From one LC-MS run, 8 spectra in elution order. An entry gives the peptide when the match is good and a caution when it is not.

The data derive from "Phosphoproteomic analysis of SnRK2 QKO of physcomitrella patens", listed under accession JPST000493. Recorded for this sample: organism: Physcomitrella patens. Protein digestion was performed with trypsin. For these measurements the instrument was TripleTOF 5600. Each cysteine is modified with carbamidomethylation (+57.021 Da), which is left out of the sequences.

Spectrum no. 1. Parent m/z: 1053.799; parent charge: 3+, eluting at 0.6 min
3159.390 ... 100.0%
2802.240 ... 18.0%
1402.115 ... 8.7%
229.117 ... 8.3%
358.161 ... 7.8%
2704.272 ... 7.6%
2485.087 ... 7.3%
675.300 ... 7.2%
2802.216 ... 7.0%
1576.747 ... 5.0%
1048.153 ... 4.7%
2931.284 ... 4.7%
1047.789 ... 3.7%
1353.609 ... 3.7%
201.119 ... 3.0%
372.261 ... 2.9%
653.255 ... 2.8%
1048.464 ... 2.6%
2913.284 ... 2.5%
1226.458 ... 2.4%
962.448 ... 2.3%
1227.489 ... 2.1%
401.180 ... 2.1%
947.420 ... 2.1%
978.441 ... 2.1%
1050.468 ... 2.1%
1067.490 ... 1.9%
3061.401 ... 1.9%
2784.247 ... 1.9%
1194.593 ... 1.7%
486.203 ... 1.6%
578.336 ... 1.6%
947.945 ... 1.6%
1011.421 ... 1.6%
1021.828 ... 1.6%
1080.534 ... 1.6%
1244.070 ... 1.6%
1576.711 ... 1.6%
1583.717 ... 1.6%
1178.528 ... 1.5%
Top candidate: VEEPGYGYDQQTSEPTSLESGTQHS[+79.9663]PKK 0.85
Peak assignments:
3159.390 ... 100.0% [parent]
2802.240 ... 18.0% [n/a]
1402.115 ... 8.7% [n/a]
229.117 ... 8.3% [b2]
358.161 ... 7.8% [b3]
2704.272 ... 7.6% [y25-98]
2485.087 ... 7.3% [y22]
675.300 ... 7.2% [b6]
2802.216 ... 7.0% [y25]
1576.747 ... 5.0% [y14]
1048.153 ... 4.7% [n/a]
2931.284 ... 4.7% [y26]
1047.789 ... 3.7% [parent-18^3]
1353.609 ... 3.7% [n/a]
201.119 ... 3.0% [n/a]
372.261 ... 2.9% [y3]
653.255 ... 2.8% [internal PGYGYD]
1048.464 ... 2.6% [n/a]
2913.284 ... 2.5% [y26-18]
1226.458 ... 2.4% [n/a]
962.448 ... 2.3% [y8]
1227.489 ... 2.1% [n/a]
401.180 ... 2.1% [n/a]
947.420 ... 2.1% [y17^2]
978.441 ... 2.1% [n/a]
1050.468 ... 2.1% [n/a]
1067.490 ... 1.9% [n/a]
3061.401 ... 1.9% [n/a]
2784.247 ... 1.9% [y25-18]
1194.593 ... 1.7% [n/a]
486.203 ... 1.6% [n/a]
578.336 ... 1.6% [y5-98]
947.945 ... 1.6% [n/a]
1011.421 ... 1.6% [n/a]
1021.828 ... 1.6% [n/a]
1080.534 ... 1.6% [y10-98]
1244.070 ... 1.6% [n/a]
1576.711 ... 1.6% [n/a]
1583.717 ... 1.6% [n/a]
1178.528 ... 1.5% [y10]

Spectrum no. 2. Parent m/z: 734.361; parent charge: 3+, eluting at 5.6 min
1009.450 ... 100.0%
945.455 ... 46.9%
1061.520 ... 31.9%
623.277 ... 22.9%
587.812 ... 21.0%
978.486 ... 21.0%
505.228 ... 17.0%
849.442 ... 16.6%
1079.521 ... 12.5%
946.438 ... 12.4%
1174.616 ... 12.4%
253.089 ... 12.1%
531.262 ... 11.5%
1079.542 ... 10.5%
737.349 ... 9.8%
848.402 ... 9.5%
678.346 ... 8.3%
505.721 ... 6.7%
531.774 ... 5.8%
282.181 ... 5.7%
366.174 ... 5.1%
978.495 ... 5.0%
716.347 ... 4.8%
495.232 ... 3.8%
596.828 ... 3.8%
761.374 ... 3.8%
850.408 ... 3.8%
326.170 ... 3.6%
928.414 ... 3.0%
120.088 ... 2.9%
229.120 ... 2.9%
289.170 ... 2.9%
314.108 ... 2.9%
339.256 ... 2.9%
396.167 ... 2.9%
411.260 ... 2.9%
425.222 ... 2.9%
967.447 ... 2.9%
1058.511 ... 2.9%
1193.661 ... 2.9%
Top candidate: DHLEQLLETIPSM[+15.9949]FQNNR 0.90
Peak assignments:
1009.450 ... 100.0% [y8]
945.455 ... 46.9% [y8-64]
1061.520 ... 31.9% [b9-18]
623.277 ... 22.9% [b5]
587.812 ... 21.0% [b10-18^2]
978.486 ... 21.0% [b8]
505.228 ... 17.0% [y8^2]
849.442 ... 16.6% [b7]
1079.521 ... 12.5% [n/a]
946.438 ... 12.4% [n/a]
1174.616 ... 12.4% [b10-18]
253.089 ... 12.1% [b2]
531.262 ... 11.5% [y4]
1079.542 ... 10.5% [b9]
737.349 ... 9.8% [n/a]
848.402 ... 9.5% [y7-64]
678.346 ... 8.3% [n/a]
505.721 ... 6.7% [n/a]
531.774 ... 5.8% [n/a]
282.181 ... 5.7% [n/a]
366.174 ... 5.1% [b3]
978.495 ... 5.0% [n/a]
716.347 ... 4.8% [n/a]
495.232 ... 3.8% [n/a]
596.828 ... 3.8% [n/a]
761.374 ... 3.8% [n/a]
850.408 ... 3.8% [n/a]
326.170 ... 3.6% [n/a]
928.414 ... 3.0% [n/a]
120.088 ... 2.9% [n/a]
229.120 ... 2.9% [n/a]
289.170 ... 2.9% [n/a]
314.108 ... 2.9% [n/a]
339.256 ... 2.9% [n/a]
396.167 ... 2.9% [n/a]
411.260 ... 2.9% [n/a]
425.222 ... 2.9% [b7^2]
967.447 ... 2.9% [n/a]
1058.511 ... 2.9% [n/a]
1193.661 ... 2.9% [n/a]

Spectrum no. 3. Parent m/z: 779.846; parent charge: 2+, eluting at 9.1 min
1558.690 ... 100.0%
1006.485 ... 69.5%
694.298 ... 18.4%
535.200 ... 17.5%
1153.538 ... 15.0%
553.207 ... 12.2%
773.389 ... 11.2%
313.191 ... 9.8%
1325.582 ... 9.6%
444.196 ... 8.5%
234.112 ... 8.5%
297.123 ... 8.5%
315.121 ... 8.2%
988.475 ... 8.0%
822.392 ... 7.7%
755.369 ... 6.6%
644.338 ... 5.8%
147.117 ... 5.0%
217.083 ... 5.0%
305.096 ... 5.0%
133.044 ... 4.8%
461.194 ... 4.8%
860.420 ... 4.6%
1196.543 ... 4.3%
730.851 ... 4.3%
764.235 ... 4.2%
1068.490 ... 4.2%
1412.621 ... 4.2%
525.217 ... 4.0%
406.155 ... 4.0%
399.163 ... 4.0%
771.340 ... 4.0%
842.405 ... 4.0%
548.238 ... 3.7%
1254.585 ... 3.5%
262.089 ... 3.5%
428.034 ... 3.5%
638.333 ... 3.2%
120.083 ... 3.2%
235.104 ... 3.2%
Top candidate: SGCTFPSKPSFESQ 0.99
Peak assignments:
1558.690 ... 100.0% [parent]
1006.485 ... 69.5% [y9]
694.298 ... 18.4% [y6]
535.200 ... 17.5% [b5-18]
1153.538 ... 15.0% [y10]
553.207 ... 12.2% [b5]
773.389 ... 11.2% [n/a]
313.191 ... 9.8% [n/a]
1325.582 ... 9.6% [b12]
444.196 ... 8.5% [n/a]
234.112 ... 8.5% [y2]
297.123 ... 8.5% [n/a]
315.121 ... 8.2% [n/a]
988.475 ... 8.0% [y9-18]
822.392 ... 7.7% [y7]
755.369 ... 6.6% [n/a]
644.338 ... 5.8% [internal PSKPSF]
147.117 ... 5.0% [n/a]
217.083 ... 5.0% [y2-17]
305.096 ... 5.0% [b3]
133.044 ... 4.8% [imm. C(cam)]
461.194 ... 4.8% [n/a]
860.420 ... 4.6% [n/a]
1196.543 ... 4.3% [b11]
730.851 ... 4.3% [n/a]
764.235 ... 4.2% [n/a]
1068.490 ... 4.2% [n/a]
1412.621 ... 4.2% [b13]
525.217 ... 4.0% [n/a]
406.155 ... 4.0% [n/a]
399.163 ... 4.0% [n/a]
771.340 ... 4.0% [parent-17^2]
842.405 ... 4.0% [n/a]
548.238 ... 3.7% [internal PSFES]
1254.585 ... 3.5% [y11]
262.089 ... 3.5% [n/a]
428.034 ... 3.5% [n/a]
638.333 ... 3.2% [n/a]
120.083 ... 3.2% [imm. F]
235.104 ... 3.2% [n/a]

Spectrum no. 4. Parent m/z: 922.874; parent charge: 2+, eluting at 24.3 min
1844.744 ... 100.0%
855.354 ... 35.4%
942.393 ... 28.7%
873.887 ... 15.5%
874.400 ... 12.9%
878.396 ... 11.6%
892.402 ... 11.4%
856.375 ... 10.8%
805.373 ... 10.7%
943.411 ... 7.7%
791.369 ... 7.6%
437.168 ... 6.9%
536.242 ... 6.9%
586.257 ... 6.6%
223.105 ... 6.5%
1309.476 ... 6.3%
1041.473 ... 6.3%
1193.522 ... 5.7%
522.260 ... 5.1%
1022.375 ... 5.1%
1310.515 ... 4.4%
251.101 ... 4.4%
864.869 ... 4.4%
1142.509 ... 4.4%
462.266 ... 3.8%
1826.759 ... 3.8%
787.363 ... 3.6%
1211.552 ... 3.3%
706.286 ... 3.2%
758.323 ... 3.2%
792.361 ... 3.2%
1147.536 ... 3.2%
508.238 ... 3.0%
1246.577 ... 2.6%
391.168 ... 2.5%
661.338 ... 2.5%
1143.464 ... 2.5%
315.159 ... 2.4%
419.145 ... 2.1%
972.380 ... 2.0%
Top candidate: SYADVS[+79.9663]TVSPGDYTM[+15.9949]R 0.98
Peak assignments:
1844.744 ... 100.0% [n/a]
855.354 ... 35.4% [y7]
942.393 ... 28.7% [y8]
873.887 ... 15.5% [parent-98^2]
874.400 ... 12.9% [n/a]
878.396 ... 11.6% [y8-64]
892.402 ... 11.4% [b9-98]
856.375 ... 10.8% [n/a]
805.373 ... 10.7% [b8-98]
943.411 ... 7.7% [n/a]
791.369 ... 7.6% [y7-64]
437.168 ... 6.9% [b4]
536.242 ... 6.9% [b5]
586.257 ... 6.6% [y4]
223.105 ... 6.5% [a2]
1309.476 ... 6.3% [n/a]
1041.473 ... 6.3% [y9]
1193.522 ... 5.7% [n/a]
522.260 ... 5.1% [n/a]
1022.375 ... 5.1% [n/a]
1310.515 ... 4.4% [n/a]
251.101 ... 4.4% [b2]
864.869 ... 4.4% [n/a]
1142.509 ... 4.4% [y10]
462.266 ... 3.8% [n/a]
1826.759 ... 3.8% [n/a]
787.363 ... 3.6% [n/a]
1211.552 ... 3.3% [y11-98]
706.286 ... 3.2% [n/a]
758.323 ... 3.2% [y6]
792.361 ... 3.2% [n/a]
1147.536 ... 3.2% [n/a]
508.238 ... 3.0% [a5]
1246.577 ... 2.6% [n/a]
391.168 ... 2.5% [n/a]
661.338 ... 2.5% [n/a]
1143.464 ... 2.5% [n/a]
315.159 ... 2.4% [n/a]
419.145 ... 2.1% [n/a]
972.380 ... 2.0% [b9-18]

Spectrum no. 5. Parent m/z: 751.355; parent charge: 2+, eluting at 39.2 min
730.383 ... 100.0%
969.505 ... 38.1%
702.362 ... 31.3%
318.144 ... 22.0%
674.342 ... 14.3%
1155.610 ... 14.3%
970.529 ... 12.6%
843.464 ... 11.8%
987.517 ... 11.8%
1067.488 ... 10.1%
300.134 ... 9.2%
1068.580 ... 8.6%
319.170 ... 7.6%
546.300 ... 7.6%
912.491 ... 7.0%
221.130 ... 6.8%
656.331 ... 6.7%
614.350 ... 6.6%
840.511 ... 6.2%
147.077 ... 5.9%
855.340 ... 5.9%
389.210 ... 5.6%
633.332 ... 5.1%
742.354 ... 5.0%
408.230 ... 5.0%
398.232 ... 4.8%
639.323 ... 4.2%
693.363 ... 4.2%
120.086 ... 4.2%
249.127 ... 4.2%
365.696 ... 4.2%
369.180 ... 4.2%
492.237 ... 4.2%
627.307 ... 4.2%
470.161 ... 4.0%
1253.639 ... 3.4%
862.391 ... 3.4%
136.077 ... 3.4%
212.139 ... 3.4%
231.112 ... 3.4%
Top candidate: FTSVGS[+79.9663]LPSGGLSGR 0.99
Peak assignments:
730.383 ... 100.0% [y8]
969.505 ... 38.1% [y11-98]
702.362 ... 31.3% [parent-98^2]
318.144 ... 22.0% [b3-18]
674.342 ... 14.3% [b7-98]
1155.610 ... 14.3% [y13-98]
970.529 ... 12.6% [n/a]
843.464 ... 11.8% [y9]
987.517 ... 11.8% [n/a]
1067.488 ... 10.1% [y11]
300.134 ... 9.2% [n/a]
1068.580 ... 8.6% [y12-98]
319.170 ... 7.6% [y3]
546.300 ... 7.6% [y6]
912.491 ... 7.0% [y10-98]
221.130 ... 6.8% [a2]
656.331 ... 6.7% [n/a]
614.350 ... 6.6% [n/a]
840.511 ... 6.2% [n/a]
147.077 ... 5.9% [n/a]
855.340 ... 5.9% [n/a]
389.210 ... 5.6% [n/a]
633.332 ... 5.1% [y7]
742.354 ... 5.0% [parent-18^2]
408.230 ... 5.0% [n/a]
398.232 ... 4.8% [n/a]
639.323 ... 4.2% [n/a]
693.363 ... 4.2% [n/a]
120.086 ... 4.2% [n/a]
249.127 ... 4.2% [b2]
365.696 ... 4.2% [y8^2]
369.180 ... 4.2% [n/a]
492.237 ... 4.2% [b5]
627.307 ... 4.2% [y13^2]
470.161 ... 4.0% [n/a]
1253.639 ... 3.4% [n/a]
862.391 ... 3.4% [n/a]
136.077 ... 3.4% [n/a]
212.139 ... 3.4% [n/a]
231.112 ... 3.4% [b2-18]

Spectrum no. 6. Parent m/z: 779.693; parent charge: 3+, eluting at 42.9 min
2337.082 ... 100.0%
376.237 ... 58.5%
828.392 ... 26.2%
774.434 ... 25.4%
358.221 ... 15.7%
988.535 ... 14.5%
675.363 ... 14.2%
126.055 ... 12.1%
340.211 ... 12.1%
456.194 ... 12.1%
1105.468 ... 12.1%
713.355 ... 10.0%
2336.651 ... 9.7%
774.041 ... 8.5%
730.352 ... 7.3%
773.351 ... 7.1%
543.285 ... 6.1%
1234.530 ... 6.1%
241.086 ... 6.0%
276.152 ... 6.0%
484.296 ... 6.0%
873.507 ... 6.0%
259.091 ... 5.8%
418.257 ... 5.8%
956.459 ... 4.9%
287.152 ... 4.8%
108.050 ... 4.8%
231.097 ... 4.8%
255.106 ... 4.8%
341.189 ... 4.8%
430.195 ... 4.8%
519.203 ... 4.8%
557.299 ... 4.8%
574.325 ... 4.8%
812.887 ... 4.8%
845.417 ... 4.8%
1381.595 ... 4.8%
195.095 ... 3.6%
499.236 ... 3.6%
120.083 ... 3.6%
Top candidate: DRLVNDDKFEEEEEEALEK 0.90
Peak assignments:
2337.082 ... 100.0% [n/a]
376.237 ... 58.5% [n/a]
828.392 ... 26.2% [b7]
774.434 ... 25.4% [n/a]
358.221 ... 15.7% [n/a]
988.535 ... 14.5% [n/a]
675.363 ... 14.2% [n/a]
126.055 ... 12.1% [n/a]
340.211 ... 12.1% [n/a]
456.194 ... 12.1% [n/a]
1105.468 ... 12.1% [y9]
713.355 ... 10.0% [b6]
2336.651 ... 9.7% [n/a]
774.041 ... 8.5% [n/a]
730.352 ... 7.3% [n/a]
773.351 ... 7.1% [n/a]
543.285 ... 6.1% [n/a]
1234.530 ... 6.1% [y10]
241.086 ... 6.0% [n/a]
276.152 ... 6.0% [y2]
484.296 ... 6.0% [b4]
873.507 ... 6.0% [n/a]
259.091 ... 5.8% [n/a]
418.257 ... 5.8% [n/a]
956.459 ... 4.9% [n/a]
287.152 ... 4.8% [n/a]
108.050 ... 4.8% [n/a]
231.097 ... 4.8% [n/a]
255.106 ... 4.8% [b2-17]
341.189 ... 4.8% [n/a]
430.195 ... 4.8% [n/a]
519.203 ... 4.8% [n/a]
557.299 ... 4.8% [n/a]
574.325 ... 4.8% [n/a]
812.887 ... 4.8% [n/a]
845.417 ... 4.8% [n/a]
1381.595 ... 4.8% [y11]
195.095 ... 3.6% [n/a]
499.236 ... 3.6% [n/a]
120.083 ... 3.6% [imm. F]

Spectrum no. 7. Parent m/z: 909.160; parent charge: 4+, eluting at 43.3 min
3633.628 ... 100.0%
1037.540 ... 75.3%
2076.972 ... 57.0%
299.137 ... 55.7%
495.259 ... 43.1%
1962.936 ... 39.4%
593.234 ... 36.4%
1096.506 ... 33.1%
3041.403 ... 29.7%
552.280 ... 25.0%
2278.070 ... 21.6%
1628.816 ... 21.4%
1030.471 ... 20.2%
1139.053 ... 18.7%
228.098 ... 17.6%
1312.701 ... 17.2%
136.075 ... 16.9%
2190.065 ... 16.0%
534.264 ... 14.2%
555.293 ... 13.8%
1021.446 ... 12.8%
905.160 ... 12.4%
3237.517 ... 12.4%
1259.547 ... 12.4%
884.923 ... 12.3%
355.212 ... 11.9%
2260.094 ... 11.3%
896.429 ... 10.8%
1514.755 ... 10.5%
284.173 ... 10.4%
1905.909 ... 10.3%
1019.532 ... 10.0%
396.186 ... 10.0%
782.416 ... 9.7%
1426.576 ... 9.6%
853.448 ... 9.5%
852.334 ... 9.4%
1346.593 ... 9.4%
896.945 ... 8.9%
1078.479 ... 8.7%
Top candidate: TGS[+79.9663]APVGPDSSTGYSLNGNYNSDFKPSAGAVAEAHK 0.55; T[+79.9663]GSAPVGPDSSTGYSLNGNYNSDFKPSAGAVAEAHK 0.35
The site of the modification is ambiguous.
Peak assignments for the first candidate:
3633.628 ... 100.0% [parent]
1037.540 ... 75.3% [y11]
2076.972 ... 57.0% [y20]
299.137 ... 55.7% [b4-98]
495.259 ... 43.1% [b6-98]
1962.936 ... 39.4% [y19]
593.234 ... 36.4% [b6]
1096.506 ... 33.1% [b13-98]
3041.403 ... 29.7% [y30]
552.280 ... 25.0% [b7-98]
2278.070 ... 21.6% [n/a]
1628.816 ... 21.4% [y16]
1030.471 ... 20.2% [y20-17^2]
1139.053 ... 18.7% [y22^2]
228.098 ... 17.6% [b3-98]
1312.701 ... 17.2% [y13]
136.075 ... 16.9% [imm. Y]
2190.065 ... 16.0% [y21]
534.264 ... 14.2% [n/a]
555.293 ... 13.8% [y5]
1021.446 ... 12.8% [n/a]
905.160 ... 12.4% [n/a]
3237.517 ... 12.4% [y32]
1259.547 ... 12.4% [b14-98]
884.923 ... 12.3% [n/a]
355.212 ... 11.9% [y3]
2260.094 ... 11.3% [y22-17]
896.429 ... 10.8% [y17^2]
1514.755 ... 10.5% [y15]
284.173 ... 10.4% [y2]
1905.909 ... 10.3% [y18]
1019.532 ... 10.0% [y11-18]
396.186 ... 10.0% [b5-98]
782.416 ... 9.7% [y8]
1426.576 ... 9.6% [b15-18]
853.448 ... 9.5% [y9]
852.334 ... 9.4% [n/a]
1346.593 ... 9.4% [b15-98]
896.945 ... 8.9% [n/a]
1078.479 ... 8.7% [n/a]

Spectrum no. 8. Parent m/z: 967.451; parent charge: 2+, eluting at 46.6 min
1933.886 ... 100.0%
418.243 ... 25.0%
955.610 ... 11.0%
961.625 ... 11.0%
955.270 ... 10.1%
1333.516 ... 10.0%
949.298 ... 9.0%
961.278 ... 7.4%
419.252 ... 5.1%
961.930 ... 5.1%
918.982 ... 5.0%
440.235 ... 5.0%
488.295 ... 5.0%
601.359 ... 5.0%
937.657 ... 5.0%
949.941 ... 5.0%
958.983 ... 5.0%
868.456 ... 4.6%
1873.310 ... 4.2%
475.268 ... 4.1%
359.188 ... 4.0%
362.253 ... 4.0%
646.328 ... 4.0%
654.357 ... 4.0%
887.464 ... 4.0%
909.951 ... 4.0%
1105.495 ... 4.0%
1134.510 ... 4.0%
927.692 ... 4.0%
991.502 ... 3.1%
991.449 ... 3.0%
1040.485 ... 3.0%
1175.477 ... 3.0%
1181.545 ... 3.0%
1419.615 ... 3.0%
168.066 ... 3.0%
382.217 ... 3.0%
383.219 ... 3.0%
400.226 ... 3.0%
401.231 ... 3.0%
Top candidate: VLQFITGS[+79.9663]GGGSSGDSGISK 0.30; VLQFITGSGGGSSGDSGIS[+79.9663]K 0.30; VLQFITGSGGGSSGDS[+79.9663]GISK 0.15; VLQFITGSGGGSS[+79.9663]GDSGISK 0.10
The site of the modification is ambiguous.
Peak assignments for the first candidate:
1933.886 ... 100.0% [parent]
418.243 ... 25.0% [n/a]
955.610 ... 11.0% [n/a]
961.625 ... 11.0% [n/a]
955.270 ... 10.1% [n/a]
1333.516 ... 10.0% [y15]
949.298 ... 9.0% [n/a]
961.278 ... 7.4% [n/a]
419.252 ... 5.1% [n/a]
961.930 ... 5.1% [n/a]
918.982 ... 5.0% [n/a]
440.235 ... 5.0% [n/a]
488.295 ... 5.0% [b4]
601.359 ... 5.0% [b5]
937.657 ... 5.0% [n/a]
949.941 ... 5.0% [n/a]
958.983 ... 5.0% [n/a]
868.456 ... 4.6% [n/a]
1873.310 ... 4.2% [n/a]
475.268 ... 4.1% [n/a]
359.188 ... 4.0% [n/a]
362.253 ... 4.0% [n/a]
646.328 ... 4.0% [n/a]
654.357 ... 4.0% [n/a]
887.464 ... 4.0% [n/a]
909.951 ... 4.0% [n/a]
1105.495 ... 4.0% [n/a]
1134.510 ... 4.0% [y14-98]
927.692 ... 4.0% [n/a]
991.502 ... 3.1% [n/a]
991.449 ... 3.0% [y12-17]
1040.485 ... 3.0% [b10]
1175.477 ... 3.0% [y13]
1181.545 ... 3.0% [n/a]
1419.615 ... 3.0% [n/a]
168.066 ... 3.0% [n/a]
382.217 ... 3.0% [n/a]
383.219 ... 3.0% [n/a]
400.226 ... 3.0% [n/a]
401.231 ... 3.0% [n/a]